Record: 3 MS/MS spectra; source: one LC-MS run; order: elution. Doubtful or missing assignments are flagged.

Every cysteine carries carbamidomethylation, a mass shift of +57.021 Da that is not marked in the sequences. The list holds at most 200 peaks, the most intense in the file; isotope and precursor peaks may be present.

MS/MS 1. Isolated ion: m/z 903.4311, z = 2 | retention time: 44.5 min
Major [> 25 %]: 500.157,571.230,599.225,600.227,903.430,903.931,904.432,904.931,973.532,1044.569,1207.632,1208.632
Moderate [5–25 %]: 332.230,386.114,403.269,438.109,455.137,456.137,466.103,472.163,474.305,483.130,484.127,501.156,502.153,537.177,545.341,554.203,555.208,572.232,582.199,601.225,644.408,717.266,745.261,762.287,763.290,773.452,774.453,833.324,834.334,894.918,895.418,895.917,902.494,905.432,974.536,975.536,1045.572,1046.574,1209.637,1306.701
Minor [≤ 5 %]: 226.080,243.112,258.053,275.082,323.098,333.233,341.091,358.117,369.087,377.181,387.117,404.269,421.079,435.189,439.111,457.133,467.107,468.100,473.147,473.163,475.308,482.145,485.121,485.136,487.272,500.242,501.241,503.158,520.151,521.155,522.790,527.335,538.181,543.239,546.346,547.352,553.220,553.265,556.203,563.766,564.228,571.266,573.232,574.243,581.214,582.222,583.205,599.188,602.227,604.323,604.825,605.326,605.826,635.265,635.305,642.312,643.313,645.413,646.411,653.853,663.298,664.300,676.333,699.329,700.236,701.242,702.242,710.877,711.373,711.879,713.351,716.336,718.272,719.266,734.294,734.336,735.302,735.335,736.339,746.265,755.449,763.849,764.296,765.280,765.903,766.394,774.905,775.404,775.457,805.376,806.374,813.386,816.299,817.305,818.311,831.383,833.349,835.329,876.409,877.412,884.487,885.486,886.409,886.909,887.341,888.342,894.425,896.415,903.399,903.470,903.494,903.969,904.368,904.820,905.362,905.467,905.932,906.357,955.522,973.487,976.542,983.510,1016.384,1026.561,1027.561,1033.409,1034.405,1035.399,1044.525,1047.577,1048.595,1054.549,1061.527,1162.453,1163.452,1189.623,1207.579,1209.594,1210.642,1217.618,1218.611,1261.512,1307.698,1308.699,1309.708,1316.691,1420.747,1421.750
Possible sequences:
#1 CNQ(-nh3)NVYAAEEVAAAGKK: 55%
#2 CN(-nh3)QNVYAAEEVAAAGKK: 20%
#3 something unlisted: 25%
The doubt is over which residue is modified.
Annotated peaks, assuming the first:
y3 332.230
y4 403.269
y5 474.305
y6 545.341
y7 644.408
y8 773.452
y10 973.532
y10++ 487.272
y11 1044.569
y11++ 522.790
y12 1207.632
y12++ 604.323
y13 1306.701
y13++ 653.853
y14 1420.747
y14++ 710.877
y15++ 766.394
b2 275.082
b3 386.114
b4 500.157
b5 599.225
b6 762.287
b7 833.324
b9 1033.409
b10 1162.453
b11 1261.512
y8-H2O 755.449
y9-H2O 884.487
y10-H2O 955.522
y11-H2O 1026.561
y12-H2O 1189.623
b2-NH3 258.053
b3-NH3 369.087
b4-H2O 482.145
b4-NH3 483.130
b5-H2O 581.214
b5-NH3 582.199
b6-NH3 745.261
b7-NH3 816.299
b8-NH3 887.341
b9-NH3 1016.384
a3 358.117
a4 472.163
a5 571.230
a6 734.294
p-H2O++ 894.425
p-NH3++ 894.918
p++ 903.430
internal NQ(-nh3) 226.080
internal NVY 377.181
internal YAAE 435.189
y3 M+1 333.233
b3 M+1 387.117
y4 M+1 404.269
a4 M+1 473.163
y5 M+1 475.308
b4 M+1 501.156
y6 M+1 546.346
y6 M+2 547.352
a5 M+1 572.232
a5 M+2 573.232
b5-H2O M+1 582.222
b5-NH3 M+1 583.205
b5 M+1 600.227
b5 M+2 601.225
b5 M+3 602.227
y12++ M+1 604.825
y12++ M+2 605.326
y12++ M+3 605.826
y7 M+1 645.413
y7 M+2 646.411
y14++ M+1 711.373
y14++ M+2 711.879
b6-NH3 M+1 746.265
b6 M+1 763.290
b6 M+2 764.296
y8 M+1 774.453
y8 M+2 775.457
b7-NH3 M+1 817.305
b7-NH3 M+2 818.311
b7 M+1 834.334
y9-H2O M+1 885.486
p-NH3++ M+1 895.418
p-NH3++ M+2 895.917
p-NH3++ M+3 896.415
p++ M+1 903.931
p++ M+2 904.432
p++ M+3 904.931
y10 M+1 974.536
y10 M+2 975.536
y10 M+3 976.542
y11-H2O M+1 1027.561
b9 M+1 1034.405
b9 M+2 1035.399
y11 M+1 1045.572
y11 M+2 1046.574
y11 M+3 1047.577
b10 M+1 1163.452
y12 M+1 1208.632
y12 M+2 1209.637
y12 M+3 1210.642
y13 M+1 1307.698
y13 M+2 1308.699
y13 M+3 1309.708
y14 M+1 1421.750

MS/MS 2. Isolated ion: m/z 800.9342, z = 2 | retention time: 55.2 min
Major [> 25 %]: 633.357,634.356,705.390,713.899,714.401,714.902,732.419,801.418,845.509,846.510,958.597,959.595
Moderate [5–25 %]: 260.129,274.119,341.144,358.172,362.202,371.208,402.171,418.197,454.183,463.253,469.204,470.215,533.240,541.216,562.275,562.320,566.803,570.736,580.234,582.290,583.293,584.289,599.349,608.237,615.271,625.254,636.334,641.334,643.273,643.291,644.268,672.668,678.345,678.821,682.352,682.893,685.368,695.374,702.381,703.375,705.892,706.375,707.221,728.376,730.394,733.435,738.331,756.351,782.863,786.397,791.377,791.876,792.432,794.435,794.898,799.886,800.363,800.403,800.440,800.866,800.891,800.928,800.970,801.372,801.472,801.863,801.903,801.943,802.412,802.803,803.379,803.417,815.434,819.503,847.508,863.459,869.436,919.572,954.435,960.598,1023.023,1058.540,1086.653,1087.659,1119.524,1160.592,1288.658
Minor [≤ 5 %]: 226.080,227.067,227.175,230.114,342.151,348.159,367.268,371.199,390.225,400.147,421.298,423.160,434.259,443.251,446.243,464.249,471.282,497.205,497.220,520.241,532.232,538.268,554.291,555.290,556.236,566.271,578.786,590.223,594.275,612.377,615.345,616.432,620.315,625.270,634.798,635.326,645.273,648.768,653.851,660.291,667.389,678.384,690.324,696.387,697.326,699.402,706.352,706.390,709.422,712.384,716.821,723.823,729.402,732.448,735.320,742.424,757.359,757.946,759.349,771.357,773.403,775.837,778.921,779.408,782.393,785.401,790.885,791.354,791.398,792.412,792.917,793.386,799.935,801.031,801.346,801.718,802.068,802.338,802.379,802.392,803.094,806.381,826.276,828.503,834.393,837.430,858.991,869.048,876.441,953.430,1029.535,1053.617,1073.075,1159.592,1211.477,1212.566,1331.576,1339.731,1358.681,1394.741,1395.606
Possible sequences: no peptide assigned

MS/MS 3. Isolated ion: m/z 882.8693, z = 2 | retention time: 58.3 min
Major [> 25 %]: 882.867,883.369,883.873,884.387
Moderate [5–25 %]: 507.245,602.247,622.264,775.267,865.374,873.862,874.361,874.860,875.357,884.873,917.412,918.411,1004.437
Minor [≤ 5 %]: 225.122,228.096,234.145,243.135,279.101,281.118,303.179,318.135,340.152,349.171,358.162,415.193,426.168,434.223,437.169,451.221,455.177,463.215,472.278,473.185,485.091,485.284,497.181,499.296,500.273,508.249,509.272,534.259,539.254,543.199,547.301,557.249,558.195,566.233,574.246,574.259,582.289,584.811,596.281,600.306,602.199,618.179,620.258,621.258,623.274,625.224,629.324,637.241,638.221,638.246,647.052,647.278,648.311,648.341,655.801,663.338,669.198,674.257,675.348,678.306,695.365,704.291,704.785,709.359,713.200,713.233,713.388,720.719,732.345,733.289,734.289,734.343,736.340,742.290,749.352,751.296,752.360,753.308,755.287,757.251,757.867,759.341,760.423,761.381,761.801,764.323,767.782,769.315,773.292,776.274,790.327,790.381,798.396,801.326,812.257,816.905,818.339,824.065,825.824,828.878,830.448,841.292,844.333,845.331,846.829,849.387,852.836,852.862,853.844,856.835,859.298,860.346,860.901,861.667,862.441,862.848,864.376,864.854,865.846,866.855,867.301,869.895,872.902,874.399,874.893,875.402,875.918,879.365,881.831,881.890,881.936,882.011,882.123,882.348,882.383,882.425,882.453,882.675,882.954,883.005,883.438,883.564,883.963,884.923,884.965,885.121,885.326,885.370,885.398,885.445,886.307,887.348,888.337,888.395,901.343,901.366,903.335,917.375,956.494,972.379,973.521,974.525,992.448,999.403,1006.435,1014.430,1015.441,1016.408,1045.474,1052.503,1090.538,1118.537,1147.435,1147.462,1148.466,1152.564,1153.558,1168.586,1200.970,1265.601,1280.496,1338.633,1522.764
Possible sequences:
#1 EIDDFMIQEDGTDSK, carrying a sodium ion in place of a proton (+21.982 Da) at an undetermined site: 90%
Annotated peaks:
y2 234.145
y3 349.171
y5 507.245
y6 622.264
y7 773.292
y8 901.366
y9 1014.430
y12++ 704.291
y13++ 761.801
y14++ 818.339
b2 243.135
b3 358.162
b4 473.185
b5 620.258
b6 751.296
b7 864.376
b8 992.448
y7-H2O 755.287
b2-H2O 225.122
b3-H2O 340.152
b4-H2O 455.177
b5-H2O 602.247
b6-H2O 733.289
p-H2O++ 873.862
p++ 882.867
y5 M+1 508.249
b6-H2O M+1 734.289
p-H2O++ M+1 874.361
p-H2O++ M+2 874.860
p-H2O++ M+3 875.357
p++ M+1 883.369
p++ M+2 883.873

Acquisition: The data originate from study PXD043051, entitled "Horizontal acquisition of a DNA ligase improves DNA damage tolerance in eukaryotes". The sample analysed here came from Adineta vaga. Conditions of this sample: material: whole animal soluble protein extract. Digestion: trypsin. Recorded on timsTOF Pro.